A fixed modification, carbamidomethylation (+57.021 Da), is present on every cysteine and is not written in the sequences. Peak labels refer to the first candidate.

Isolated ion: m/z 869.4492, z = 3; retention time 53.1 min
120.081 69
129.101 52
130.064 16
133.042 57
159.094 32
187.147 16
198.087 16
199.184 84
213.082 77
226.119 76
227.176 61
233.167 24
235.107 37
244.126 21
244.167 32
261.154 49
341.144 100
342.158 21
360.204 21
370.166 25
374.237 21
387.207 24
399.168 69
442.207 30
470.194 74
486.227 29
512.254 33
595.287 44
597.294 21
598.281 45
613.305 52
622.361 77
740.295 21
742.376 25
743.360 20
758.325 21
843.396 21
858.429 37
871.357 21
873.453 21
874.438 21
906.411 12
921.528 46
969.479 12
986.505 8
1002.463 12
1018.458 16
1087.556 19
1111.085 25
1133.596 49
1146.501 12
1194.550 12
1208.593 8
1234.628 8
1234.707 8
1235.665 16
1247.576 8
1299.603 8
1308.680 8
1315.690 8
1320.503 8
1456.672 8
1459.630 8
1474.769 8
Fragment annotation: 261.154: y2 +NK, 374.237: y3 +I, 622.361: y5 +TF, 921.528: y7 +WI, 1133.596: y9 +PD, 1234.628: y10 +T, 227.176: b2 +LL, 387.207: b3 +C, 129.101: y1-18, 244.126: y2-17, 595.287: b5-17, 199.184: a2, 341.144: PQD internal, 399.168: PDW internal, 598.281: PQDEK internal, 120.081: immonium F, 133.042: immonium C(cam), 159.094: immonium W
Candidate peptides:
#1 LLCPQDEKLFQTPDWITFINK 90%
Mods: only the fixed ones | Molecular formula: C121H184N28O34S | Monoisotopic mass: 2605.3250 Da | Explained intensity: 47% | Protein: Serine peptidase inhibitor Kazal type 5 (SPINK5, G1SVW2) | Residues: 42-62 | Species: Oryctolagus cuniculus | Order taken from the database: P4-Q11, P13-D14, W15-I16, T17-F18, N20-K21

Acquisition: The sample was sourced from Oryctolagus cuniculus. Experimental condition: strain: paternal line R; material: seminal plasma; extract: 1D SDS-PAGE gel slices, in-gel trypsin digest. For digestion, trypsin was used. What were the spectra measured on? TripleTOF 5600.